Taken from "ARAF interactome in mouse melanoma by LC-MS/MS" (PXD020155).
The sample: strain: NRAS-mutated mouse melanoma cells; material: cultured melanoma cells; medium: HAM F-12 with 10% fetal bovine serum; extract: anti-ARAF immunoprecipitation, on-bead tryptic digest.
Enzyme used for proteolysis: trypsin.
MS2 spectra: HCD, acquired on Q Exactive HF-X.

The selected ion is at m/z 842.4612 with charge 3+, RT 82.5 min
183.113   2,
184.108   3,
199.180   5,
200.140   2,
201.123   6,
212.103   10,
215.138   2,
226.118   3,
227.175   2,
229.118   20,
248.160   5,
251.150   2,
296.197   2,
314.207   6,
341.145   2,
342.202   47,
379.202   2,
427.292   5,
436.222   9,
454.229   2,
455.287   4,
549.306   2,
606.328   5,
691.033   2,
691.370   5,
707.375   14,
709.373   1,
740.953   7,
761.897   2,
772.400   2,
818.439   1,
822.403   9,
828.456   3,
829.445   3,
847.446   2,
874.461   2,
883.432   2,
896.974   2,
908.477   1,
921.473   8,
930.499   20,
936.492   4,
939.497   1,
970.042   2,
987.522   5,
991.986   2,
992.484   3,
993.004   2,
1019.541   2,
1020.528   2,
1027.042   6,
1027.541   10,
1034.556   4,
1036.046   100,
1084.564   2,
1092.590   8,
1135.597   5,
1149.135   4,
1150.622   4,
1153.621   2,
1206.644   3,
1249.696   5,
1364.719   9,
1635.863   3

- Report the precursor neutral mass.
  The calculation (m/z − 1.00728) × 3 returns 2524.362 Da.

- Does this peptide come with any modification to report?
  No, nothing to report.

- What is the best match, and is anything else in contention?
  IDIIPNPQERTLTLVDTGIGMTK, probability 99%

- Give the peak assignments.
  184.108 -> int. PN-CO; 199.180 -> int. II-CO; 201.123 -> a2; 212.103 -> int. PN; 215.138 -> int. TL; 226.118 -> int. PQ; 227.175 -> int. II; 229.118 -> b2; 248.160 -> y2; 314.207 -> a3; 342.202 -> b3; 379.202 -> y3; 427.292 -> a4; 436.222 -> y4; 455.287 -> b4; 549.306 -> y5; 606.328 -> y6; 707.375 -> y7; 822.403 -> y8; 874.461 -> b8-NH3; 921.473 -> y9; 930.499 -> y17 2+; 987.522 -> y18 2+; 1020.528 -> b9; 1027.042 -> y19-H2O 2+; 1027.541 -> y19-NH3 2+; 1034.556 -> y10; 1036.046 -> y19 2+; 1092.590 -> y20 2+; 1135.597 -> y11; 1149.135 -> y21 2+; 1206.644 -> y22 2+

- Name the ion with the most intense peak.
  m/z 1036.046 corresponds to y19 2+, i.e. the last 19 residues (PNPQERTLTLVDTGIGMTK), charge 2+.

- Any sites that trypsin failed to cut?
  The count is 1, after R10.

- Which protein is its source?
  Heat shock protein HSP 90-beta (Hsp90ab1, P11499), residues 73 to 95.